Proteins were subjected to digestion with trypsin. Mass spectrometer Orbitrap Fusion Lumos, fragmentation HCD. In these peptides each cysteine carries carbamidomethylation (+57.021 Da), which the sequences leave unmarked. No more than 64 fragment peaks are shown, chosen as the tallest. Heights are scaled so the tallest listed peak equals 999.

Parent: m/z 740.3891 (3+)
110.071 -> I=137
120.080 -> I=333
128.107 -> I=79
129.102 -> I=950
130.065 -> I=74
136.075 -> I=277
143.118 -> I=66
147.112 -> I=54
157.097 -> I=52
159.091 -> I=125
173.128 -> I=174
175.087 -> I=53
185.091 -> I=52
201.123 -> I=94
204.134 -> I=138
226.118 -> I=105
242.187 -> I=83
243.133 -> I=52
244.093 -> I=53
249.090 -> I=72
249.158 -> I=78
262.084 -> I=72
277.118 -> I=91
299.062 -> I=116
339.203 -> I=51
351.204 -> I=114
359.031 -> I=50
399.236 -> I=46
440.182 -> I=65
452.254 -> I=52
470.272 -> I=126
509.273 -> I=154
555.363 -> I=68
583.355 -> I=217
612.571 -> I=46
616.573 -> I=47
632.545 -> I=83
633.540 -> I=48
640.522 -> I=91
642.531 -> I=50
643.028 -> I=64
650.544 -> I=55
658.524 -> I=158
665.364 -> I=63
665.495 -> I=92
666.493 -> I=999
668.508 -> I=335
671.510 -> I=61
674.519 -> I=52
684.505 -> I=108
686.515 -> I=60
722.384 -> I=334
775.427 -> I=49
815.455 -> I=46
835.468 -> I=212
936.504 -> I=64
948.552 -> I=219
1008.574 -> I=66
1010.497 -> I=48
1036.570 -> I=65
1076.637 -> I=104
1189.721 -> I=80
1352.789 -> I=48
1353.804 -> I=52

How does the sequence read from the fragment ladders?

Precursor m/z 740.3891, charge 3+, neutral mass 2218.145 Da.

The y-ion series, read from the C-terminus, with a start of 19.018 (water plus a proton):
y1 147.112: +128.094 = K
y2 204.134: +57.022 = G
y3 351.204: +147.070 = F
y4 452.254: +101.050 = T
y5 509.273: +57.019 = G
y ion 665.364: +156.091 = a gap, perhaps R, or G + V
y ion 722.384: +57.020 = G
y ion 835.468: +113.084 = L/I
y ion 948.552: +113.084 = L/I
y ion 1076.637: +128.085 = K
y ion 1189.721: +113.084 = L/I
y ion 1352.789: +163.068 = Y
Gap from the last y ion to MH+: 866.36 = a gap (residues unknown)

What the steps support is <866.36>YLKLLG<156.091>GTFGK; they leave the rest open. L = Leu or Ile.

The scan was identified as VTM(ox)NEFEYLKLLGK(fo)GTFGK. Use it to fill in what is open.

866.36 = VTM(ox)NEFE (calculated 866.348)
156.091 = K(fo) (calculated 156.090)
The peptide's calculated mass is 2218.134 Da.

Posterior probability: 90%
Fragment ions: immonium F 120.080, y1-H2O 129.102, immonium Y 136.075, y1 147.112, a2 173.128, b2 201.123, y2 204.134, y3 351.204, internal-FEY 440.182, y4 452.254, y5 509.273, y6 665.364, y7 722.384, y8 835.468, y16++ 936.504, y9 948.552, y10 1076.637, y11 1189.721, y12 1352.789